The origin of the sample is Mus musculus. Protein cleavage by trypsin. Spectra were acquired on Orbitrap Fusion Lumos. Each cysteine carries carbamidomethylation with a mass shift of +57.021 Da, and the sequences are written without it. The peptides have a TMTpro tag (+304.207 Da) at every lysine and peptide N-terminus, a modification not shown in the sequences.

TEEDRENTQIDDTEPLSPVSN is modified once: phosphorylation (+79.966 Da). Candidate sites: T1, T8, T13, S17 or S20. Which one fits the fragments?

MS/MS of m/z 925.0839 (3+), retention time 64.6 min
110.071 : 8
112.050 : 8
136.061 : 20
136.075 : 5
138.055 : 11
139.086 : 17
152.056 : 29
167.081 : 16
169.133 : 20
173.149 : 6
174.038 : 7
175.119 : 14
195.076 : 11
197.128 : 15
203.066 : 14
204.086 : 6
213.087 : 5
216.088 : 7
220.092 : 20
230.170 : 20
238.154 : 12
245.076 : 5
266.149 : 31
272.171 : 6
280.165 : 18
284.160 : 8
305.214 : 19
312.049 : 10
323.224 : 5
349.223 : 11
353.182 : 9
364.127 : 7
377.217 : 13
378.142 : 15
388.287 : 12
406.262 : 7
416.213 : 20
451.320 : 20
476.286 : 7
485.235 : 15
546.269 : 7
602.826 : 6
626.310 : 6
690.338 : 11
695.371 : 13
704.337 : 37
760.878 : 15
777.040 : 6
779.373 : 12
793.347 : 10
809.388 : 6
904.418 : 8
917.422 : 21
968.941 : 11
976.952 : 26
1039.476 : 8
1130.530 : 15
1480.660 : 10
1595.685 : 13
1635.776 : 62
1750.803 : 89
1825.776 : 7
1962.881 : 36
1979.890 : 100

y2 at 220.092 and y4 at 416.213 will fit S17 but will not fit S20. The evidence from y7 at 793.347 and b15^2+ at 1039.476 fits S17 and not T13. Evidence: b9^2+ at 704.337, b11 at 1635.776 and b12 at 1750.803. Fits S17. Does not fit T8. The modification is assigned to S17: TEEDRENTQIDDTEPLS[Phospho]PVSN.

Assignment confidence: 99%
Peaks accounted for:
203.066: y2-17
220.092: y2
266.149: internal-PVS-18
284.160: internal-PVS
305.214: tag ion
364.127: internal-S[Phospho]PV
378.142: internal-PLS[Phospho]
406.262: b1
416.213: y4
485.235: y5-98
695.371: y7-98
704.337: b9^2+
760.878: b10^2+
779.373: b4
793.347: y7
809.388: b11-18^2+
917.422: b13-18^2+
1039.476: b15^2+
1130.530: b17-98^2+
1595.685: y14
1635.776: b11
1750.803: b12
1962.881: b14-18